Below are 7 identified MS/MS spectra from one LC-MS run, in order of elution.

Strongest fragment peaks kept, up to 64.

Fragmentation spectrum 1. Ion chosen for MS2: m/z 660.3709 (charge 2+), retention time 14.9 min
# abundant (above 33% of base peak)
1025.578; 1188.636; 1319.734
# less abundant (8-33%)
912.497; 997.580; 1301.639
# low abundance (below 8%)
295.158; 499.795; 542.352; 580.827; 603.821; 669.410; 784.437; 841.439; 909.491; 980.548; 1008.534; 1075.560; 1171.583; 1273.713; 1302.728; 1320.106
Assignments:
295.158 y2
669.410 b5
784.437 b6
912.497 b8
1025.578 b9
1188.636 b10
997.580 a9
1319.734 precursor
Call: RQKKQDGALYL [very high]
Elemental formula: C58H98N18O17
Error: -6.4 ppm
Stretches of unproven order: R1-Q5, G7-A8

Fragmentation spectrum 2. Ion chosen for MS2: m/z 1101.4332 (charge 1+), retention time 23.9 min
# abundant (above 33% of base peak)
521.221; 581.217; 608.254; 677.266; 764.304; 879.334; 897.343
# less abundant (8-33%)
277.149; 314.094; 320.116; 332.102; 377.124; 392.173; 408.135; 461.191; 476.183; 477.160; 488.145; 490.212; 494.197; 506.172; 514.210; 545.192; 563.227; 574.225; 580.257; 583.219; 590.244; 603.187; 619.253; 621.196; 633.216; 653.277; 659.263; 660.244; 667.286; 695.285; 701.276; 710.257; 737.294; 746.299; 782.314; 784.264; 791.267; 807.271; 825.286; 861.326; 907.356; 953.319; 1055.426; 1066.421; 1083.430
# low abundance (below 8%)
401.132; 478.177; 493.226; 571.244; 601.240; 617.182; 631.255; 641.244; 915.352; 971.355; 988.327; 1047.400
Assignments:
581.217 y5
710.257 y6
825.286 y7
277.149 b2
521.221 b4
608.254 b5
695.285 b6
782.314 b7
897.343 b8
807.271 y7-H2O
590.244 b5-H2O
677.266 b6-H2O
764.304 b7-H2O
879.334 b8-H2O
493.226 a4
580.257 a5
667.286 a6
1083.430 precursor-H2O
314.094 internal DES-H2O
332.102 internal DES
377.124 internal SSSD
408.135 internal YDE
Call: LYDESSSDW [very high]
Elemental formula: C48H64N10O20
Error: -3.6 ppm
Stretches of unproven order: L1-Y2

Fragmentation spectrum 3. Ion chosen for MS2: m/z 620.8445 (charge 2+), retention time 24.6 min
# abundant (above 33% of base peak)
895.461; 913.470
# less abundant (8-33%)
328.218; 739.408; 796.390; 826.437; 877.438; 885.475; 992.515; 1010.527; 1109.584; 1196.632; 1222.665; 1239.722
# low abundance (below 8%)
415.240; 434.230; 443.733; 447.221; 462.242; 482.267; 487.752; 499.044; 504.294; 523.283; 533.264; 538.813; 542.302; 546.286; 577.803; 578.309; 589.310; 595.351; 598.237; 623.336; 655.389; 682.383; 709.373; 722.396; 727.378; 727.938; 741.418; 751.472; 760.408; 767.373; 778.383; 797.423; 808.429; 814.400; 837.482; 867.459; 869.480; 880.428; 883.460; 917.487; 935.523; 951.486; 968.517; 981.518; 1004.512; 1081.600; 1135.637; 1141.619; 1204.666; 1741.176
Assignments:
328.218 y3
1141.619 y11
482.267 b4
595.351 b5
682.383 b6
739.408 b7
826.437 b8
913.470 b9
1010.527 b10
1109.584 b11
741.418 y8-H2O
808.429 b8-H2O
895.461 b9-H2O
992.515 b10-H2O
546.286 b11-H2O++
885.475 a9
1081.600 a11
Call: VPRELSGSSPVL [very high]
Elemental formula: C54H93N15O18
Error: -6.3 ppm
Stretches of unproven order: P2-E4

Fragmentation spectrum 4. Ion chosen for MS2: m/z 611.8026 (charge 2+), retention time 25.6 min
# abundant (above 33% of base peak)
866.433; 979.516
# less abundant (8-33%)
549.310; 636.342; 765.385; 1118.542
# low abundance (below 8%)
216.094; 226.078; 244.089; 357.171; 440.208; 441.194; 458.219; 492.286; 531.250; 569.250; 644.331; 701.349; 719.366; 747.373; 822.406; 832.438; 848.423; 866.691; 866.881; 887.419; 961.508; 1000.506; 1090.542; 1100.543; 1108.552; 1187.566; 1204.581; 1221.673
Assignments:
492.286 y4
549.310 y5
636.342 y6
765.385 y7
866.433 y8
979.516 y9
1108.552 y10
244.089 b2
357.171 b3
458.219 b4
887.419 b8
1000.506 b9
747.373 y7-H2O
848.423 y8-H2O
961.508 y9-H2O
1090.542 y10-H2O
226.078 b2-H2O
440.208 b4-H2O
441.194 b4-NH3
569.250 b5-H2O
216.094 a2
Call: NEITESGRIGF [very high]
Elemental formula: C52H83N15O19
Error: -6.8 ppm
Stretches of unproven order: G10-F11

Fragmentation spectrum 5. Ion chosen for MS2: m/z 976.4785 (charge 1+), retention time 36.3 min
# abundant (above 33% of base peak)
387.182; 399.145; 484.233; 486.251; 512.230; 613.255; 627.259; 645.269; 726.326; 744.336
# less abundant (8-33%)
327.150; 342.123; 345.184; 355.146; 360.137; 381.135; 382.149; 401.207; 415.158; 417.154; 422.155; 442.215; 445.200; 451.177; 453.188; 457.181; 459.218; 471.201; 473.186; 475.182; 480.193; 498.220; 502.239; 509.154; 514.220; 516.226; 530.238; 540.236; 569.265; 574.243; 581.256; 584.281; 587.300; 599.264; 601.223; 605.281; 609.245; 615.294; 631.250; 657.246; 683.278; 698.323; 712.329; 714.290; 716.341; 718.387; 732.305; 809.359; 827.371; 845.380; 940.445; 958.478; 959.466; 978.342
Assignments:
718.387 y7
360.137 b3
417.154 b4
530.238 b5
645.269 b6
744.336 b7
845.380 b8
399.145 b4-H2O
512.230 b5-H2O
627.259 b6-H2O
726.326 b7-H2O
827.371 b8-H2O
502.239 a5
716.341 a7
958.478 precursor-H2O
959.466 precursor-NH3
387.182 internal TGID
Call: EETGIDVTL [very high]
Elemental formula: C41H69N9O18
Error: -4.9 ppm
Stretches of unproven order: none

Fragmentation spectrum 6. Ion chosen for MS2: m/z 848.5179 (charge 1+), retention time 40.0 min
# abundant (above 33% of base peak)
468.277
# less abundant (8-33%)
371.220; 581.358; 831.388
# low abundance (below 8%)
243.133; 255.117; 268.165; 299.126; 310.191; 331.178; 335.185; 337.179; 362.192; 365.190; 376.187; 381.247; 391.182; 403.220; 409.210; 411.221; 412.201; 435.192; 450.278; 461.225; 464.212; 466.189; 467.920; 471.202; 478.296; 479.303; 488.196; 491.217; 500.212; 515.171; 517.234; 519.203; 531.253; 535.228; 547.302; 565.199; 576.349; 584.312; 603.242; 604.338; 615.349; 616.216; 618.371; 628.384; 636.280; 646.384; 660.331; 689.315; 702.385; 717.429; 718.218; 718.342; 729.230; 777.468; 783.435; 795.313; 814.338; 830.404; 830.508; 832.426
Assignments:
371.220 y4
468.277 y5
581.358 y6
777.468 y8
268.165 b3
381.247 b4
478.296 b5
646.384 b7
717.429 b8
628.384 b7-H2O
830.508 precursor-H2O
337.179 internal PPAA
Call: APVLPPAAL [very high]
Elemental formula: C41H69N9O10
Error: -7.2 ppm
Stretches of unproven order: P2-V3, P6-A7

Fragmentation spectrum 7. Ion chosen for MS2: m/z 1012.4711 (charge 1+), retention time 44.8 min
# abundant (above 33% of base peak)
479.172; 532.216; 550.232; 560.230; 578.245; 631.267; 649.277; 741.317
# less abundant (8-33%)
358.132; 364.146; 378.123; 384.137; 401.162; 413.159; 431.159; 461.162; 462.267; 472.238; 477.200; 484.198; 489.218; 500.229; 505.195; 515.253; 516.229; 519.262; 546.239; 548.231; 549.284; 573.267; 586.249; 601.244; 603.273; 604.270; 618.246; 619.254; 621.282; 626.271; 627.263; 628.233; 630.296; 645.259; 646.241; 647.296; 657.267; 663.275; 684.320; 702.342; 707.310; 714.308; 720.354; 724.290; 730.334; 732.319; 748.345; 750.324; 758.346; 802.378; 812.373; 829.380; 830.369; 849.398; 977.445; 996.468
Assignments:
358.132 b3
505.195 b4
663.275 b6
645.259 b6-H2O
646.241 b6-NH3
758.346 b7-H2O
829.380 b8-H2O
830.369 b8-NH3
Call: NENFGTLAF [high]
Elemental formula: C46H65N11O15
Error: -2.3 ppm
Stretches of unproven order: N1-N3, G5-T6, L7-F9

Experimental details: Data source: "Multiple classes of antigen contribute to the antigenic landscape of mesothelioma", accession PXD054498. The sample derives from Homo sapiens. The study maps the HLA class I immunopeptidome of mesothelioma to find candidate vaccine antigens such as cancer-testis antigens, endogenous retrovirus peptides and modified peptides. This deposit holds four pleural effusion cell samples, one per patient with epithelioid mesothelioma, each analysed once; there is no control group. Sample details: material: pleural effusion cells; clinical group: epithelioid malignant pleural mesothelioma; extract: HLA class I peptides (W6/32 immunoprecipitation). The analysis was done without digesting the sample with a protease. Spectra from Bruker Daltonics timsTOF series.